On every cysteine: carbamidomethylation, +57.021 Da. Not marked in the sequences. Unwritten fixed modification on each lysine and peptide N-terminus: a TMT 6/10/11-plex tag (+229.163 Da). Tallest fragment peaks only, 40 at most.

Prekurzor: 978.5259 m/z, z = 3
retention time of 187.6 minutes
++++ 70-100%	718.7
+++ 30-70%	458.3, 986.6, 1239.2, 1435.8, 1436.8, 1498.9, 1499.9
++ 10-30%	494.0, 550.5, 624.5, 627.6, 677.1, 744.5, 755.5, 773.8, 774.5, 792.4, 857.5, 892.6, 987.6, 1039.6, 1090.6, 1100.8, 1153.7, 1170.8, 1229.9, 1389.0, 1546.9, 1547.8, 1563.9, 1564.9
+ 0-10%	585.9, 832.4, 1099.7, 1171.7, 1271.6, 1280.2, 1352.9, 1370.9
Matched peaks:
| m/z | ion |
|---|---|
| 458.3 | b2 |
| 494.0 | b7²⁺ |
| 550.5 | b8²⁺ |
| 585.9 | b9²⁺ |
| 624.5 | y3 |
| 677.1 | b11-H2O²⁺ |
| 718.7 | y10²⁺ |
| 744.5 | b5 |
| 755.5 | y4 |
| 832.4 | y12²⁺ |
| 857.5 | b6 |
| 892.6 | y5 |
| 986.6 | b7 |
| 987.6 | b7 13C |
| 1039.6 | y6 |
| 1099.7 | b8 |
| 1153.7 | y7 |
| 1170.8 | b9 |
| 1171.7 | b9 13C |
| 1370.9 | b11 |
| 1435.8 | y10 |
| 1436.8 | y10 13C |
| 1498.9 | b12 |
| 1499.9 | b12 13C |
| 1546.9 | y11-NH3 |
| 1547.8 | y11-NH3 13C |
| 1563.9 | y11 |
Peptide: LN(deam)ATNIELATVQPGQNFHMFTK, probability 70% / LNATN(deam)IELATVQPGQNFHMFTK, probability 25%
These differ only in where the modification sits.
Taxon: Homo sapiens; Measured neutral mass: 2932.556 Da

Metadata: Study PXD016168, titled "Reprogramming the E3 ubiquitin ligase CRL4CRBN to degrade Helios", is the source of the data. The sample under study is from Homo sapiens. Sample conditions: run type: fraction series; strain: Jurkat; material: cells; health: T-cell acute lymphoblastic leukemia cell line; time: 4 hours; tmt channels: vehicle (DMSO) x3, ALV1 1 µM, ALV2 1 µM; fraction: 14. The proteins were cleaved with trypsin. Acquisition details: instrument Orbitrap Fusion Lumos, fragmentation CID. The fragment scans are low resolution (about ±0.5 m/z).